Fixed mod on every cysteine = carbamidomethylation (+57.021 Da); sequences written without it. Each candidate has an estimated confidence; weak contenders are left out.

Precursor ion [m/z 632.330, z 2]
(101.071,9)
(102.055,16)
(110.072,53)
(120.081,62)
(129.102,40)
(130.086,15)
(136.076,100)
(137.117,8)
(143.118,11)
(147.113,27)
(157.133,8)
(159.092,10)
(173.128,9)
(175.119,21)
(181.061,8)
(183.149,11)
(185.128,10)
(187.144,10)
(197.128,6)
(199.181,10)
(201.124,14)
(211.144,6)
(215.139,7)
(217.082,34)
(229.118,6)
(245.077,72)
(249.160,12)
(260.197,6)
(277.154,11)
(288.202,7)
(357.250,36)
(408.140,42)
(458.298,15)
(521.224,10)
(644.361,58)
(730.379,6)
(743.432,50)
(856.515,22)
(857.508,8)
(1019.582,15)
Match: DEYLVGETPIK
How sure: 99%
Molecular formula: C57H90N12O20 | Share of listed intensity explained: 68% | Protein match: Phosphatidylinositol 4,5-bisphosphate 3-kinase catalytic subunit gamma isoform (PIK3CG, P48736) | Protein's organism: Homo sapiens | Residues whose order the peaks leave open: D1-E2, G6-E7
Explained peaks: 147.11 [y1], 260.20 [y2], 357.25 [y3], 458.30 [y4], 644.36 [y6], 743.43 [y7], 856.52 [y8], 1019.58 [y9], 245.08 [b2], 408.14 [b3], 521.22 [b4], 129.10 [y1-H2O], 130.09 [y1-NH3], 217.08 [a2], 183.15 [int PI-CO], 211.14 [int PI], 249.16 [int YL-CO], 277.15 [int YL], 102.06 [immonium E], 136.08 [immonium Y]

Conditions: Biological source: Homo sapiens. Sample details: material: formalin-fixed paraffin-embedded tumor tissue; clinical group: diffuse large B-cell lymphoma; mixed: patient tumor and super-SILAC cell line standard; extract: tryptic peptides, strong anion exchange fractionation. The digest was prepared with trypsin. The experiment used HCD for fragmentation.